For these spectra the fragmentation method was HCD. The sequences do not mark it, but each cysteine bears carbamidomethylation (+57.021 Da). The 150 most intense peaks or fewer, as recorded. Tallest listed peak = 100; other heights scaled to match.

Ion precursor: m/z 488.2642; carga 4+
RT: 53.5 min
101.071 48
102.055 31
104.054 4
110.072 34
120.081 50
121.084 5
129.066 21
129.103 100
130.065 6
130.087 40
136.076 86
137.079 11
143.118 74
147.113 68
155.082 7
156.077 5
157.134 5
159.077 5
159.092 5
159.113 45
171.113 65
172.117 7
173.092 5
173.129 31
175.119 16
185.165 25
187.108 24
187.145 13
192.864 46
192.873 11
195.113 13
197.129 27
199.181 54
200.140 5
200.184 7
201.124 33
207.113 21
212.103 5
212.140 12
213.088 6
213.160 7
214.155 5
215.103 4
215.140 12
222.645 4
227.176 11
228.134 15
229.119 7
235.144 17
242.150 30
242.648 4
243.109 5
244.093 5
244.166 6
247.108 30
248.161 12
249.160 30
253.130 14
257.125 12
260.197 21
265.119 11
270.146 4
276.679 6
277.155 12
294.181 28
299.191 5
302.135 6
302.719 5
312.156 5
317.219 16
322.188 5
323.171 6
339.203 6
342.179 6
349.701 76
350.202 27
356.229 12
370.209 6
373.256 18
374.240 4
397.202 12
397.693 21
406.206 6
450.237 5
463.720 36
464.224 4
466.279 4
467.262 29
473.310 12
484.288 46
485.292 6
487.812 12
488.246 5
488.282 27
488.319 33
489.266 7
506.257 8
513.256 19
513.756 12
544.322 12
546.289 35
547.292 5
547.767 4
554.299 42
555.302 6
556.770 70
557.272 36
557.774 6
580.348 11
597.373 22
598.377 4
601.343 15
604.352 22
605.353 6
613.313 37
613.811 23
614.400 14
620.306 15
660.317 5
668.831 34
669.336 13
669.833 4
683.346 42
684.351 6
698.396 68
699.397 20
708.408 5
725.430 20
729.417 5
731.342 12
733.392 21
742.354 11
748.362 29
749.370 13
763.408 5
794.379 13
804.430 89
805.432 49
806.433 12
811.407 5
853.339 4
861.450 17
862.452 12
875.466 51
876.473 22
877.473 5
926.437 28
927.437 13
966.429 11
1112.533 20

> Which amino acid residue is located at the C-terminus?
Lysine, K.

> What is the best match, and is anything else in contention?
KVQQLQISVDQHGDNLK, 99%

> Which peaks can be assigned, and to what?
101.071: Q immonium
110.072: H immonium
129.103: y1-H2O
130.087: y1-NH3
147.113: y1
242.648: b4 2+
260.197: y2
299.191: b5 2+
302.135: internal-SVD
339.203: b3-NH3
342.179: y6 2+
356.229: b3
370.209: internal-QQL
374.240: y3
397.202: y7-H2O 2+
397.693: y7-NH3 2+
406.206: y7 2+
463.720: y8 2+
464.224: y8 2+ isotope
466.279: b4-H2O
467.262: b4-NH3
484.288: b4
485.292: b4 isotope
513.256: y9 2+
513.756: y9 2+ isotope
546.289: y5
547.292: y5 isotope
547.767: y10-H2O 2+
556.770: y10 2+
557.272: y10 2+ isotope
557.774: y10 2+ 2nd isotope
580.348: b5-NH3
597.373: b5
598.377: b5 isotope
613.313: y11 2+
613.811: y11 2+ isotope
668.831: y12-NH3 2+
669.336: y12-NH3 2+ isotope
669.833: y12-NH3 2+ 2nd isotope
683.346: y6
684.351: y6 isotope
708.408: b6-NH3
725.430: b6
794.379: y7-NH3
811.407: y7
926.437: y8
927.437: y8 isotope
1112.533: y10

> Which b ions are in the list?
b3, b4, b5 and b6.